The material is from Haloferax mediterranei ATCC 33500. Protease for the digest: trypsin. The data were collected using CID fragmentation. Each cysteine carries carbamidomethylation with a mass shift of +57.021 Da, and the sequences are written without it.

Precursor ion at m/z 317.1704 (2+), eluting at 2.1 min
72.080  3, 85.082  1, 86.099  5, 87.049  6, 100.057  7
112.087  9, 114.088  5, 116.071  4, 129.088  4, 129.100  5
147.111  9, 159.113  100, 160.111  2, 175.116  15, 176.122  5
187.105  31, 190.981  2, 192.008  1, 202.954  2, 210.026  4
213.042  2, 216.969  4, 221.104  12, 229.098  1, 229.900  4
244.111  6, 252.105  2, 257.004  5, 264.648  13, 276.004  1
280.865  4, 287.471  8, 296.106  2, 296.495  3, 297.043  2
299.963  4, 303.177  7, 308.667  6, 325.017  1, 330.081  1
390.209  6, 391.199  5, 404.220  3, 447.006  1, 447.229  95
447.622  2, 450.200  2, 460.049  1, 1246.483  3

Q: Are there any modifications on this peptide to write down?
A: Negative.

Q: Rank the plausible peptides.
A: SVGSAGR
Confidence in the match: 85%

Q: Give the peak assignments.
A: 159.113 a2+, 447.229 y5+, 187.105 b2+, 175.116 y1+, 264.648 y6-H2O++, 112.087 Imm-R-NH3, 303.177 y3+, 390.209 y4+, 72.080 Imm-V

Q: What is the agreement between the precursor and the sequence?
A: Theory gives m/z 317.1694; the error is then +3.2 ppm.

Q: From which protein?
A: Large ribosomal subunit protein eL43 (rpl37AR, I3R290), residues 8 to 14.

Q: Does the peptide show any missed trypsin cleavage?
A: Count: 0.

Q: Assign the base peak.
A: What appears at m/z 159.113 is a2+, namely the first 2 residues (SV), charge 1+, minus CO.